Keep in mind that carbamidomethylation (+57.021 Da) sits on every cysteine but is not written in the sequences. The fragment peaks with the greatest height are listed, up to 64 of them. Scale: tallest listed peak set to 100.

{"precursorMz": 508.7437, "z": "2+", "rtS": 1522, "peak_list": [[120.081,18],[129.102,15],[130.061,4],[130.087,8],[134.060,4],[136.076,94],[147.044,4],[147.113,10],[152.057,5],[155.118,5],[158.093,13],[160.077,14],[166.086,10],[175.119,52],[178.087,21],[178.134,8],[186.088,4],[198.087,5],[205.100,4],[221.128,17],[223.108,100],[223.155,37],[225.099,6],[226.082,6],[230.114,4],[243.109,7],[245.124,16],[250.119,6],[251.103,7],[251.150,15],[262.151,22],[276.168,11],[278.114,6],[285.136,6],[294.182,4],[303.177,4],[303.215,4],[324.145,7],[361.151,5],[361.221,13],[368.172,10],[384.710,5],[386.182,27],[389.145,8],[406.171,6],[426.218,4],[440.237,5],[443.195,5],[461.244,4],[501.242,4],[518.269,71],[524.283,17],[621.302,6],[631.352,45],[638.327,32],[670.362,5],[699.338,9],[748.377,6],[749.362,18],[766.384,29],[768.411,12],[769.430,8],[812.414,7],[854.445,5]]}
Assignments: Y immonium (136.076) | y1-NH3 (158.093) | y1 (175.119) | a2 (223.108) | internal QN (243.109) | y2-NH3 (245.124) | internal NY-CO (250.119) | b2 (251.103) | y2 (262.151) | internal NY (278.114) | b3-H2O (361.151) | y3 (361.221) | internal YQN (406.171) | y4 (524.283) | y5-NH3 (621.302) | y5 (638.327) | y6-H2O (748.377) | y6-NH3 (749.362) | y6 (766.384)
Top candidate: SYQNYVSR (99%)
Chemical formula: C44H65N13O15
Monoisotopic mass: 1015.4723 Da
Precursor error: +0.5 ppm
Bonds covered: 6 of 7
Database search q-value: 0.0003
Source protein: Hydrogenase-4 component G (hyfG, B4EXC1)
Position in protein: 2-9
Protein's organism: Proteus mirabilis
Neutral mass: 1015.473 Da
Probably co-isolated: TFHIGGAASR, charge 2, m/z 508.77; its peaks: b3 (386.182) | y5 (461.244) | y6 (518.269) | y7 (631.352) | y8 (768.411)

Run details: Organisms in this study: Candida albicans and Proteus mirabilis HI4320. The protein sample was treated with trypsin for digestion. Measurements were performed with Q Exactive HF as the instrument.